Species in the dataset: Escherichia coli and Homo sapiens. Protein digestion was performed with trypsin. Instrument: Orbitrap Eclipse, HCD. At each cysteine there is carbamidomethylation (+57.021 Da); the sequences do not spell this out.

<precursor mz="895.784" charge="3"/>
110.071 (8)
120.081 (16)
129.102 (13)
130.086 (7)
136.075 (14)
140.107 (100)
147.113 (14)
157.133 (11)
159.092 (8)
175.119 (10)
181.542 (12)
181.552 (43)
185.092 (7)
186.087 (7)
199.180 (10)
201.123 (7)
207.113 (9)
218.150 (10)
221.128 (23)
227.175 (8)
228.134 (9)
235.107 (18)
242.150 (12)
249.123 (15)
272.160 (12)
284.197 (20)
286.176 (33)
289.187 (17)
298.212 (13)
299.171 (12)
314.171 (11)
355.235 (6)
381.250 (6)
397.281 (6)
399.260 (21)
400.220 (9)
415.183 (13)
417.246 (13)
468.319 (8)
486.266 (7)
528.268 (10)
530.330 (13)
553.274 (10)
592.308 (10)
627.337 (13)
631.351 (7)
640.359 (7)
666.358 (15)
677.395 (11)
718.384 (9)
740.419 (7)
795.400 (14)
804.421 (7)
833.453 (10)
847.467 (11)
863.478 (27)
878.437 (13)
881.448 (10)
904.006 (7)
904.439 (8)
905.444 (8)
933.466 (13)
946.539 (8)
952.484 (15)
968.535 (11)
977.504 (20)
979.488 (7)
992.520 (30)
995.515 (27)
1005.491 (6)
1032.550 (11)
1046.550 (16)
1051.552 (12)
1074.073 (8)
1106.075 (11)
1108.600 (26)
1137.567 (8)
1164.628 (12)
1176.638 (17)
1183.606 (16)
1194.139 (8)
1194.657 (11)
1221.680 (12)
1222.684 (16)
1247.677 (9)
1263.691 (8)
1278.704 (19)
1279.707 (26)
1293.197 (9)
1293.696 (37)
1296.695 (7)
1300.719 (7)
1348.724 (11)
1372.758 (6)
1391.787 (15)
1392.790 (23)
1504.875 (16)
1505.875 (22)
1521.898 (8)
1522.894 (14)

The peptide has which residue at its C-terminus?
K, that is, lysine.

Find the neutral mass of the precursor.
2684.330 Da, calculated as (m/z − 1.00728) × 3.

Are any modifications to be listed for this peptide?
Yes, it is modified: propionylation on K15.

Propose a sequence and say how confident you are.
TFTTQETITNAETAK[+56.0262]EWFLQAAK [90%]

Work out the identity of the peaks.
imm F	120.081
y1-H2O	129.102
y1-NH3	130.086
y1	147.113
imm W	159.092
y2-NH3	201.123
y2	218.150
a2	221.128
b2	249.123
y3-NH3	272.160
y3	289.187
y4-NH3	400.220
y4	417.246
y5	530.330
y11-NH3^2	666.358
y6	677.395
y7	863.478
b8-H2O	904.439
b8-H2O M+1	905.444
y8	992.520
b9-H2O	1005.491
y9	1176.638
y10	1247.677
y11	1348.724

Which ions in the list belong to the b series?
b2.

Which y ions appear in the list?
y1, y2, y3, y4, y5, y6, y7, y8, y9, y10 and y11.

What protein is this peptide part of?
Glucose-6-phosphate isomerase (GPI, P06744, Homo sapiens), residues 212 to 234.

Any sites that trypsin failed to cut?
Count: 0.